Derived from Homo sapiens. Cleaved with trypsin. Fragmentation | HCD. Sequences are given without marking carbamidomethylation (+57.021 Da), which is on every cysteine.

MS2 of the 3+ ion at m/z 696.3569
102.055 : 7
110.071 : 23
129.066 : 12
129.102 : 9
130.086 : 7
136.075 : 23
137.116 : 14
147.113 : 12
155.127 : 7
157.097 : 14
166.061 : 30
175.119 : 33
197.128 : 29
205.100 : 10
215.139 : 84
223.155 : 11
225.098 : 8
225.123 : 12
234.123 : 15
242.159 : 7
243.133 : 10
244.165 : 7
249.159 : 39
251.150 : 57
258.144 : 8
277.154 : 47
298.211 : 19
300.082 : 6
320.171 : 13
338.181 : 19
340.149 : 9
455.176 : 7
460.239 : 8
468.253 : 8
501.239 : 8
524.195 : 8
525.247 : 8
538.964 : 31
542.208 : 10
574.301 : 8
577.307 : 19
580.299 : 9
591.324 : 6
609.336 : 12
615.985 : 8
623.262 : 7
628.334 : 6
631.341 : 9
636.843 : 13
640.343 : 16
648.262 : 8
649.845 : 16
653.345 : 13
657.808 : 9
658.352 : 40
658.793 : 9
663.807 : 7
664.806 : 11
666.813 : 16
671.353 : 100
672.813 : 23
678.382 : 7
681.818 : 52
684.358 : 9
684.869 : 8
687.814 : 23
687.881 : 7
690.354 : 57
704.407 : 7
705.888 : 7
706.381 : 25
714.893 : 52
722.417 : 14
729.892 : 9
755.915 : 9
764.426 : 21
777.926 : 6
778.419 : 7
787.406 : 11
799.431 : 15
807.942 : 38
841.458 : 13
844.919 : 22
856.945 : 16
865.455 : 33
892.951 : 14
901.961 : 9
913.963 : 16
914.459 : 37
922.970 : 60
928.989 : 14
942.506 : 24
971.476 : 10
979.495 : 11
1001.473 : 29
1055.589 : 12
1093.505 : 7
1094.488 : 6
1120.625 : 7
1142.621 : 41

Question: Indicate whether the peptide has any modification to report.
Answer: None to report.

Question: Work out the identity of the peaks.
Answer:
a2 215.14
y16²⁺ 922.97
parent-H2O³⁺ 690.35
y12²⁺ 714.89
y11²⁺ 658.35
y14²⁺ 807.94
y16-NH3²⁺ 914.46
y1 175.12
y15²⁺ 865.46
y12-NH3²⁺ 706.38
Imm-Y 136.08
y13²⁺ 764.43
y15³⁺ 577.31
y15-NH3²⁺ 856.95
y16-H2O²⁺ 913.96
y14-NH3²⁺ 799.43
b16²⁺ 892.95
y17³⁺ 653.35
b2-H2O 225.12
b2 243.13
b5-H2O 542.21
b3-H2O 340.15
y13-NH3²⁺ 755.92
b4-H2O 455.18
y12-H2O²⁺ 705.89
a1 102.06

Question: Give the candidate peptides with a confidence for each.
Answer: {"EIDDSVLGQTGPYRRPQR": 0.99}